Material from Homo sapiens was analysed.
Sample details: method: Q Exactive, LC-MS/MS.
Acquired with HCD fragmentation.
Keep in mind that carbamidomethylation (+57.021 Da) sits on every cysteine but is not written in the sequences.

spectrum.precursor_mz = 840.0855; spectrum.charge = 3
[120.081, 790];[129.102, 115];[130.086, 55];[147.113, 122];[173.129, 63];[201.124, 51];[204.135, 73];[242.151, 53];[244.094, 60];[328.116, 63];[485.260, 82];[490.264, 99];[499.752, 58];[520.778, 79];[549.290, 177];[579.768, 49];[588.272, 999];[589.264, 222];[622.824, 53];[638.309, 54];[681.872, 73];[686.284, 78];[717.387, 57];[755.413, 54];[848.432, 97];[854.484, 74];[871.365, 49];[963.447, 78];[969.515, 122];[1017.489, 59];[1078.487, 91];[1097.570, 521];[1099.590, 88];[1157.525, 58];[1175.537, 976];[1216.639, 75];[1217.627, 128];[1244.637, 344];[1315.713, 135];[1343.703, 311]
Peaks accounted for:
* 147.11 = y1 +K
* 204.14 = y2 +G
* 490.26 = y5 +GQT
* 717.39 = y7 +QV
* 848.43 = y8 +M
* 963.45 = y9 +D
* 1078.49 = y10 +N[+0.9840]
* 1175.54 = y11 +P
* 588.27 = y11^2+
* 242.15 = b3 +AAV
* 755.41 = b9
* 854.48 = b10 +V
* 969.52 = b11 +D
* 485.26 = b11^2+
* 520.78 = b12^2+ +A
* 1097.57 = b13 +G
* 549.29 = b13^2+
* 1244.64 = b14 +F
* 622.82 = b14^2+
* 1343.70 = b15 +V
* 129.10 = y1-H2O
* 130.09 = y1-NH3
* 1157.53 = y11-H2O
* 1216.64 = a14
* 1315.71 = a15
* 244.09 = internal DAG
* 328.12 = internal PN[+0.9840]D
* 686.28 = internal PN[+0.9840]DMQV
* 120.08 = imm F
Likeliest peptide: AAVGASRAAVDAGFVPN[+0.9840]DMQVGQTGK, firm, 99%
PTMs: deamidation on N17
Molecular formula: C106H172N32O37S
Precursor mass error: +2.6 ppm
Share of listed intensity explained: 87%
Source protein: Electron transfer flavoprotein subunit alpha, mitochondrial (ETFA, P13804)
Organism: Homo sapiens
Observed mass: 2517.235 Da
Order taken from the database: A1-V3, G4-A9, Q20-V21, G22-T24